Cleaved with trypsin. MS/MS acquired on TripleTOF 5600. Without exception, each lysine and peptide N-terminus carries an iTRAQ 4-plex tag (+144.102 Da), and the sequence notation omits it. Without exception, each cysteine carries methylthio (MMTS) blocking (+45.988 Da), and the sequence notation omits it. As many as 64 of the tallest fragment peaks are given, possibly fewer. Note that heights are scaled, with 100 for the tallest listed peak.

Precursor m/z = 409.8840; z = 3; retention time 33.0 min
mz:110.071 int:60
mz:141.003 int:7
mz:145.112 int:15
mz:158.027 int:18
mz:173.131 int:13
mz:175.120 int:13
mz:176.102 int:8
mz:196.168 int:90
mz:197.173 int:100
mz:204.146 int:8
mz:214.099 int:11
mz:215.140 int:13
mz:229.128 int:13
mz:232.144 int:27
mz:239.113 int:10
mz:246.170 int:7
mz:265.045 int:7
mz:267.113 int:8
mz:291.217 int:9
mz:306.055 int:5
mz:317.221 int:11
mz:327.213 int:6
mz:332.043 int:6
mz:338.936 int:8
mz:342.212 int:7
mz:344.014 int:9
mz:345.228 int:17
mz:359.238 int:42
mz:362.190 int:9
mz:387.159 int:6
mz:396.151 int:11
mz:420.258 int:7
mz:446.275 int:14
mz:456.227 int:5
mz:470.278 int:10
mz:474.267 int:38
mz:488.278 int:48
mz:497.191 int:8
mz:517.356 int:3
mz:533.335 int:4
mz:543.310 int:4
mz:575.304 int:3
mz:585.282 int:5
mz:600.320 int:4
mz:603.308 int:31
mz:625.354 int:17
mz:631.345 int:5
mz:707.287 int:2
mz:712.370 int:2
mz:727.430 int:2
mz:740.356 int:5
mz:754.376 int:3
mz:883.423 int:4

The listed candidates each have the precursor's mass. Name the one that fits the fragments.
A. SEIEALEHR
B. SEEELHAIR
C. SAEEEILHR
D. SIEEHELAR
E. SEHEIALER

D, SIEEHELAR.

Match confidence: 99%
Peak assignments: 110.07 (immonium H), 488.28 (y4), 359.24 (y3), 474.27 (b3), 603.31 (b4), 232.14 (b1), 625.35 (y5), 345.23 (b2), 446.28 (a3), 175.12 (y1), 229.13 (y2-NH3), 396.15 (int(EEH)), 470.28 (y4-H2O), 204.15 (a1), 342.21 (y3-NH3), 327.21 (b2-H2O), 740.36 (b5), 883.42 (y7), 754.38 (y6), 712.37 (a5)